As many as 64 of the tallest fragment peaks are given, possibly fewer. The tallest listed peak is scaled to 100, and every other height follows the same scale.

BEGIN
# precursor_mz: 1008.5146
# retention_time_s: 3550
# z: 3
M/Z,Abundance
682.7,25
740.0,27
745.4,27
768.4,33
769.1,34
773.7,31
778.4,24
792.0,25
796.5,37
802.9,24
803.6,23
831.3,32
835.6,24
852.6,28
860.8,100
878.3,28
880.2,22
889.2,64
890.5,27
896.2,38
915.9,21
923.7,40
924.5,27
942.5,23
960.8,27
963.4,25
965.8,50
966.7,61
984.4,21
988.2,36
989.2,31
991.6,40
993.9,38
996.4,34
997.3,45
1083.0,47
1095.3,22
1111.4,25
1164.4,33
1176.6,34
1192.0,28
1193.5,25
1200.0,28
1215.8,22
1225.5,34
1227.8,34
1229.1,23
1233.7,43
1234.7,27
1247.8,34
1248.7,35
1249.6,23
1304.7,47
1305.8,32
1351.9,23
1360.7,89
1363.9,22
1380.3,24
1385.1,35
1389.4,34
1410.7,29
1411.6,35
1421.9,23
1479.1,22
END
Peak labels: [(803.6, "y7"), (1233.7, "y10"), (1304.7, "y11"), (773.7, "y13^2"), (831.3, "y14^2"), (1192.0, "y20^2"), (1227.8, "y21^2"), (942.5, "y24^3"), (778.4, "b7"), (1248.7, "b11"), (1363.9, "b12"), (682.7, "b12^2"), (740.0, "b13^2"), (796.5, "b14^2"), (860.8, "b15^2"), (896.2, "b16^2"), (1111.4, "b19^2"), (1234.7, "y10 13C"), (1249.6, "b11 13C"), (1305.8, "y11 13C")]
Top candidate: KALQEAHQQTLDDLQAE(cam)EDKVNTLTK
Match probability: 0.10
Alternatives: KALQEAHQQTLDDLQAEED(cam)KVNTLTK (0.10); KALQEAHQQTLDDLQAEE(cam)DKVNTLTK (0.10)
Precursor neutral mass: 3022.522 Da

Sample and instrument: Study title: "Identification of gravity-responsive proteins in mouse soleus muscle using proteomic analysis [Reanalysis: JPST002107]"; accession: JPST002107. Species of origin: Mus musculus. The protein sample was treated with trypsin for digestion. MS instrument: LTQ Orbitrap Elite. Fragment m/z values are accurate only to about 0.5.